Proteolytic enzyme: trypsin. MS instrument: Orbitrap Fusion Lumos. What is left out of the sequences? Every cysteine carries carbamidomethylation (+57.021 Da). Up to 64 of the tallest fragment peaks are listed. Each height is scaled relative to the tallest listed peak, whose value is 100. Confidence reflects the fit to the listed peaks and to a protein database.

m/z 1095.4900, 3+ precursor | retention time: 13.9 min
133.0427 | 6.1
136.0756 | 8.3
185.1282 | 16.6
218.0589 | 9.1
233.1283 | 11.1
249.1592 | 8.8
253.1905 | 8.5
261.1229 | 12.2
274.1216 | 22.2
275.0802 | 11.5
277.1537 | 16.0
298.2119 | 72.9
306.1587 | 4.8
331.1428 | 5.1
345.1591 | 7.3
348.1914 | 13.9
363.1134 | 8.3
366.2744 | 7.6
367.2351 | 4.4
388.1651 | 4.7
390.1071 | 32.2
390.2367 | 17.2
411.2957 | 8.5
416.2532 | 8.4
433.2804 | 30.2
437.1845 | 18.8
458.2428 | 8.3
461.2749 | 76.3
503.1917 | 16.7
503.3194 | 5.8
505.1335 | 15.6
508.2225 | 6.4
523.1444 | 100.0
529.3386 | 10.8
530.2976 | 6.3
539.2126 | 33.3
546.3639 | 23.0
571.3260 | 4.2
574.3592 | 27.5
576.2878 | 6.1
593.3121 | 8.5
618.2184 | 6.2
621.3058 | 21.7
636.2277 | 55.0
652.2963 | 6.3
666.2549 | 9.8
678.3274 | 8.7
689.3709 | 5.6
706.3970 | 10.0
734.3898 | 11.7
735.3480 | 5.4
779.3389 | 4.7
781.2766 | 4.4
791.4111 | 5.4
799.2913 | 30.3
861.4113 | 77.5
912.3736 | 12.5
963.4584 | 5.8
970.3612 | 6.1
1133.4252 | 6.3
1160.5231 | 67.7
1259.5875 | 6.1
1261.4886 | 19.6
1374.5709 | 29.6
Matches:
1) CNSGGVHEEYQLPYYDLVPSDPSIEEMR (0.90)
Mods: only the fixed ones
Calculated monoisotopic mass: 3283.4438 Da
Precursor error: +1.3 ppm
Share of listed intensity explained: 26%
Cleavages seen: 9 of 27
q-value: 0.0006
Measured neutral mass: 3283.448 Da
Stretches of unproven order: C1-N2, S3-E9, P13-L17, P19-D21, P22-E26, M27-R28
Assigned peaks: {"y7": 861.41, "y10": 1160.52, "int PYYD": 539.21, "b12": 1374.57, "b11": 1261.49, "b2": 275.08, "y12-NH3^2+": 678.33, "immonium Y": 136.08, "int PYYDL": 652.30, "b10": 1133.43, "a1": 133.04, "y11": 1259.59, "b9": 970.36, "y13-H2O^2+": 735.35, "y2": 306.16}